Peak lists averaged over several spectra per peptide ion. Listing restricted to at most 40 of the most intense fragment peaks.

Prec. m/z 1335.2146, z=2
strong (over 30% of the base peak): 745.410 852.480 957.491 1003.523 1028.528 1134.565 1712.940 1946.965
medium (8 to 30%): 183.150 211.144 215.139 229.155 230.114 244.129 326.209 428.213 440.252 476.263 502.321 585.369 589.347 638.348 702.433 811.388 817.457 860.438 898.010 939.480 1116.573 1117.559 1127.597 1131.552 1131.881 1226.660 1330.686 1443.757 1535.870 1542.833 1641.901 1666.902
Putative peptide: HGPLALIDADMPVIVVAPN[+0.9840]NELLEK
Match confidence: probable
Mods: deamidation on N19; Molecular formula: C120H197N29O37S; Calculated mass: 2668.4146 Da; Intensity explained: 69%; Bonds covered: 14 of 24; From protein: Glutamine--fructose-6-phosphate aminotransferase [isomerizing] (glmS, P17169); Protein positions: 505-529; Organism: Escherichia coli
Ion assignments: 183.150 [int(PL-CO)], 211.144 [int(PL)], 476.263 [b5], 502.321 [y4], 589.347 [b6], 702.433 [b7], 745.410 [y6], 817.457 [b8], 860.438 [y7], 939.480 [y8-H2O], 957.491 [y8], 1003.523 [b10], 1028.528 [y9], 1127.597 [y10], 1134.565 [b11], 1226.660 [y11], 1330.686 [b13], 1443.757 [b14], 1535.870 [y14], 1542.833 [b15], 1641.901 [b16], 1666.902 [y15], 1712.940 [b17]

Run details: The sample was sourced from Escherichia coli. The data were collected using HCD fragmentation.